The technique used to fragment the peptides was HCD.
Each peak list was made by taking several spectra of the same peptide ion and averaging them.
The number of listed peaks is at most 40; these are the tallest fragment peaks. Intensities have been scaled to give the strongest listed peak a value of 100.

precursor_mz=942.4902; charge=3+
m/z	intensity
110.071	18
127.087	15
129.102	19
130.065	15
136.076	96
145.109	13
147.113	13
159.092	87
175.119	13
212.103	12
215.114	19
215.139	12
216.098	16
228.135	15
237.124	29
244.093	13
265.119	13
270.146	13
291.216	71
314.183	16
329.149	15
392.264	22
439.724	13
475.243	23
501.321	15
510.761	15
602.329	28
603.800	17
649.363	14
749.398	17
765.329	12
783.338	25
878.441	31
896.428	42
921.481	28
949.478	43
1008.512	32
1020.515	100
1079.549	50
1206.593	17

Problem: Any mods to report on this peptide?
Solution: Yes, it is modified: an iTRAQ 4-plex tag on the N-terminus and an iTRAQ 4-plex tag on K23.

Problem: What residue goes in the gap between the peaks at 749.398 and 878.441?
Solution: Gap: 129.043 | Match: glutamate (E) | Residue mass: 129.043

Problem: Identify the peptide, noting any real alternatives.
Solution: [iTRAQ4plex]-TDLQFEAAWVITNIASGSQEQTK[iTRAQ4plex] [very strong]

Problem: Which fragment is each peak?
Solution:
ion	m/z
y1	291.216
y2	392.264
y4	649.363
y7	921.481
y8	1008.512
y9	1079.549
b4	602.329
b5	749.398
b6	878.441
b7	949.478
b8	1020.515
b9	1206.593
internal-IT	215.139
internal-TN	216.098
internal-NI	228.135
immonium W	159.092
tag ion	145.109

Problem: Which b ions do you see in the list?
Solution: b4, b5, b6, b7, b8 and b9.

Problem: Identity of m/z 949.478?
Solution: At m/z 949.478 the ion is b7, which denotes the first 7 residues (TDLQFEA), charge 1+.

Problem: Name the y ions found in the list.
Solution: y1, y2, y4, y7, y8 and y9.